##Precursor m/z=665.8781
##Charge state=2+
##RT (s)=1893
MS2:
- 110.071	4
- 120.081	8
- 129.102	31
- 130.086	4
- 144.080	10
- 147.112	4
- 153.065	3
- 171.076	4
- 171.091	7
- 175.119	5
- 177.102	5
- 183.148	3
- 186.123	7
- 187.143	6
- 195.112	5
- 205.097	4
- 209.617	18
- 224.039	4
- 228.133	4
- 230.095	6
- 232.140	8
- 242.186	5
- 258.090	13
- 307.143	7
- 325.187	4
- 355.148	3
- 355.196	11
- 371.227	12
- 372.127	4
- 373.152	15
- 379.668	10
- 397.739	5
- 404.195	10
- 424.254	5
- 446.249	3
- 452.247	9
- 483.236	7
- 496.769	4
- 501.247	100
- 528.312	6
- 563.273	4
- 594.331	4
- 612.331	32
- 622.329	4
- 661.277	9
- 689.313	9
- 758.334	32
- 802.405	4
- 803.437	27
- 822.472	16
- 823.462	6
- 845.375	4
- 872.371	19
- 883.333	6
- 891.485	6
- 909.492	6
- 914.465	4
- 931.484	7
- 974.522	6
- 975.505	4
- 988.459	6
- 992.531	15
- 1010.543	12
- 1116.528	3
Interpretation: SALKQPVIFDGR [fairly high, 90%]
Theoretical neutral mass: 1329.7405 Da
Mass error: +0.9 ppm
Explained intensity: 9%
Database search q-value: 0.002
Neutral mass: 1329.742 Da
Order not fixed by the main ion series: S1-Q5, P6-D10
Identified fragments: 175.119 = y1+ | 232.140 = y2+ | 803.437 = y7+ | 528.312 = b5+ | 914.465 = y8-NH3+ | 120.081 = imm F

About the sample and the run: Protein cleavage by trypsin. Note that the instrument was Q Exactive HF.